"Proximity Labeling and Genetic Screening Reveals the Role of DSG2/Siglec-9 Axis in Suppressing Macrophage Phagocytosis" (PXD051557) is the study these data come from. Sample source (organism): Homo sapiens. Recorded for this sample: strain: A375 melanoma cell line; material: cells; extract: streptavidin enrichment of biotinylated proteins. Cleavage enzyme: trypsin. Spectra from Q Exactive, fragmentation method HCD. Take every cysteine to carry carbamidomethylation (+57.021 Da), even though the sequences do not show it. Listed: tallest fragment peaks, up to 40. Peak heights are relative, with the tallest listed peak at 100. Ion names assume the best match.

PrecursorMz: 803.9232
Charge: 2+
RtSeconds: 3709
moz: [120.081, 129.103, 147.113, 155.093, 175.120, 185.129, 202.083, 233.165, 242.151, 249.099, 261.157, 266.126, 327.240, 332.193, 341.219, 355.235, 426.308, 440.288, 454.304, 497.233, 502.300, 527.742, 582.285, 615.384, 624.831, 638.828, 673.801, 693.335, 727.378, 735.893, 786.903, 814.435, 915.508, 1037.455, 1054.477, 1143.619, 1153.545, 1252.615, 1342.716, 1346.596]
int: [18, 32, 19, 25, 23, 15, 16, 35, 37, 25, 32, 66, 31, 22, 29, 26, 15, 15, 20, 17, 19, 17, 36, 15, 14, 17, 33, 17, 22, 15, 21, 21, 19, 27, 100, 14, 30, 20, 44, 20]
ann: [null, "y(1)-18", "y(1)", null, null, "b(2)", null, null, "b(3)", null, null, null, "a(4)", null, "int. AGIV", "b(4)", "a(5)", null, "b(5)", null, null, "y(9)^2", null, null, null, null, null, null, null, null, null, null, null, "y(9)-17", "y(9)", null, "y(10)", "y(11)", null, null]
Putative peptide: LAGIVVPNDGNCHLK, fairly confident, 90%
Explained intensity: 40%; Backbone bonds with an ion: 6 of 14; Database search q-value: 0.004; Observed mass: 1605.832 Da; Order not shown by the fragments: L1-A2, P7-L14